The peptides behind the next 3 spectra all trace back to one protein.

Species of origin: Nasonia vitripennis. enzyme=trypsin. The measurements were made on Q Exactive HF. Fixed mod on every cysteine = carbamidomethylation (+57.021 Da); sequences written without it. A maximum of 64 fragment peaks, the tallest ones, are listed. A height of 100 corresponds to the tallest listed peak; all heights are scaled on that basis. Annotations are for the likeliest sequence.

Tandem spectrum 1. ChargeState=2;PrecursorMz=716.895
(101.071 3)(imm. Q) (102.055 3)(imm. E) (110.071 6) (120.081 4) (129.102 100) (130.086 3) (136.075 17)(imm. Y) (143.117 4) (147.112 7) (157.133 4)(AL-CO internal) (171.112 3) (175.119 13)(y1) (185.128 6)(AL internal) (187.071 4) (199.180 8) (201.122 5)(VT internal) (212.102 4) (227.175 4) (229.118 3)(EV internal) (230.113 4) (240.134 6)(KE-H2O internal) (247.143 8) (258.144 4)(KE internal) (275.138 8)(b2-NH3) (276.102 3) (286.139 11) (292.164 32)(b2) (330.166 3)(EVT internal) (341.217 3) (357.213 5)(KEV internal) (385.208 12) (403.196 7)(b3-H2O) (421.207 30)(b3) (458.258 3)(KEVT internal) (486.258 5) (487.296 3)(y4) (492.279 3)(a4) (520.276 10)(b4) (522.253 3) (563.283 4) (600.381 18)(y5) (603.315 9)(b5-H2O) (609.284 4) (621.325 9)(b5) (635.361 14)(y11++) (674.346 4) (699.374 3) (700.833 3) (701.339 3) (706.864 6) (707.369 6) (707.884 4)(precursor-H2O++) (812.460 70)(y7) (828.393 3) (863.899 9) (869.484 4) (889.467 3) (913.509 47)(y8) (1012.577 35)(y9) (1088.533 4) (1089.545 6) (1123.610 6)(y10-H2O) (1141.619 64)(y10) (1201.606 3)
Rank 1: YKEVTPDIQALR, 0.99

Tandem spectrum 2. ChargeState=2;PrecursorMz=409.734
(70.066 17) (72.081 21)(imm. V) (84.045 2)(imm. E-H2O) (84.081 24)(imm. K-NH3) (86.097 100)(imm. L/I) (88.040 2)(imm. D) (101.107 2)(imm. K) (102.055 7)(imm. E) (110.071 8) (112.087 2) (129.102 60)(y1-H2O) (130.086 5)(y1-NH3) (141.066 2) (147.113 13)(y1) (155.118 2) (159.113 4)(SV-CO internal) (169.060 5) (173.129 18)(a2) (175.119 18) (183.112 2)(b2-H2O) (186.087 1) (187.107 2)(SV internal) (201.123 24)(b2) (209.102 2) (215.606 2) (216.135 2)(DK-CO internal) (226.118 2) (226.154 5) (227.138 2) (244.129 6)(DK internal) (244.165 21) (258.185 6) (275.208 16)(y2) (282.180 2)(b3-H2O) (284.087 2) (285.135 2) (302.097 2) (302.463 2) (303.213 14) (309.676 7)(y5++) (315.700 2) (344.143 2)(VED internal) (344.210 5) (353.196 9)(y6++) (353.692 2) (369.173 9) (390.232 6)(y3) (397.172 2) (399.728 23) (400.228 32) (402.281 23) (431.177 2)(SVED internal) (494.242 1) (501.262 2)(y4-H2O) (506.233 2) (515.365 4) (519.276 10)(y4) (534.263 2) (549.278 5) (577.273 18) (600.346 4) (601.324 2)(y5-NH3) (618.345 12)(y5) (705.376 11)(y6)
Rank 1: LSVEDKK, 0.99

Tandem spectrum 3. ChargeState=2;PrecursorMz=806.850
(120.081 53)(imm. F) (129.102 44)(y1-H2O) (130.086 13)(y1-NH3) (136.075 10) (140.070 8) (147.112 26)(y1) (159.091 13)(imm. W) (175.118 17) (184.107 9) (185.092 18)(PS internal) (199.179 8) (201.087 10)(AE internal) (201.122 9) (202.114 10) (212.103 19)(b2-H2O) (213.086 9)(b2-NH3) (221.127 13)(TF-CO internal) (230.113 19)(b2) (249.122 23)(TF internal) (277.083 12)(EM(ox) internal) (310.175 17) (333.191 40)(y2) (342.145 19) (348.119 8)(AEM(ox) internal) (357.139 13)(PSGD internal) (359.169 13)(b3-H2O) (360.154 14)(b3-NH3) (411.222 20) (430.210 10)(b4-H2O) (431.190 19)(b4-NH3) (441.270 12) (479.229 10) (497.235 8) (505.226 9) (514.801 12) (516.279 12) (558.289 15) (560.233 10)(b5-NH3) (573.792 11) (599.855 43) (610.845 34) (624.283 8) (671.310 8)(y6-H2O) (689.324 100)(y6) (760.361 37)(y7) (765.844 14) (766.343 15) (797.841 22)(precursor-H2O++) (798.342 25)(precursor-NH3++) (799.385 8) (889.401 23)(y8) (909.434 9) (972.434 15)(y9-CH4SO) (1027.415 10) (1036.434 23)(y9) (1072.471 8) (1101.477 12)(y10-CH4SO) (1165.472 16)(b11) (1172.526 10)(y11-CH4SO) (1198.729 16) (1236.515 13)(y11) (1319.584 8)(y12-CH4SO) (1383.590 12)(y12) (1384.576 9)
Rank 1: QTFAEM(ox)EAPSGDWK, 0.99

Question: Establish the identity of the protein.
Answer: Cytochrome c oxidase subunit 4 (100117406, A0A7M7QN29).

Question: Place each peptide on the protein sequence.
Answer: YKEVTPDIQALR (58-69), LSVEDKK (79-85), QTFAEMEAPSGDWK (94-107).

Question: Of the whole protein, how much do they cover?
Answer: Out of 167 residues, 33; that is 20%.